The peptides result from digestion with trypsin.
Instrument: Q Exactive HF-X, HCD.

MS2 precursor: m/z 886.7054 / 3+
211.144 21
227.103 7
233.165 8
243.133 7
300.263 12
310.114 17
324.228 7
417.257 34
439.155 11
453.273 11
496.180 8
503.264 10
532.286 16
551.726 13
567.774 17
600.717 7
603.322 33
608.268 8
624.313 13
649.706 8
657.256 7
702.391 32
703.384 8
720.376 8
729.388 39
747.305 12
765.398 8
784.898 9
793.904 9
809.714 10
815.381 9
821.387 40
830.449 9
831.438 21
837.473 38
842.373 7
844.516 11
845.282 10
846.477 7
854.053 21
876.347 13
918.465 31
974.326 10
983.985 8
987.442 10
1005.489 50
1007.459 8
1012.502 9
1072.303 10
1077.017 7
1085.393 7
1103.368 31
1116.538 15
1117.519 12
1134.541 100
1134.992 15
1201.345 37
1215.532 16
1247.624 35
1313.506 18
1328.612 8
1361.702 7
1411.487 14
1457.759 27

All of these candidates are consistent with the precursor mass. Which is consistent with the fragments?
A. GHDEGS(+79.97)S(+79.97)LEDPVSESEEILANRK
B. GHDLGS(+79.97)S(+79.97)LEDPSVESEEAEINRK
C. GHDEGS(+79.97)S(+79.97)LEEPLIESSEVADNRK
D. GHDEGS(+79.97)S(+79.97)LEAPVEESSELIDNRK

C, i.e. GHDEGS(+79.97)S(+79.97)LEEPLIESSEVADNRK.

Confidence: 99%
Annotation: y10 (1134.541); y9 (1005.489); y13++ (729.388); b10 (1201.345); y11 (1247.624); y3 (417.257); y5 (603.322); y6 (702.391); b10-H3PO4 (1103.368); y8 (918.465); y13 (1457.759); int(PL) (211.144); precursor-H3PO4+++ (854.053); y7 (831.438); b12-H3PO4 (1313.506); b3 (310.114); y10++ (567.774); y4 (532.286); y10-H2O (1116.538); b12 (1411.487); y11++ (624.313); y10-NH3 (1117.519); int(EPLI) (453.273); b4 (439.155); b8-H3PO4 (845.282); b9-H3PO4 (974.326); b9 (1072.303); y14++ (793.904); y14-H2O++ (784.898); b5 (496.180); b11++ (649.706); y13-H2O++ (720.376); b11-H3PO4++ (600.717); int(EP) (227.103); b12-H3PO4++ (657.256); int(LE) (243.133); int(PLI) (324.228)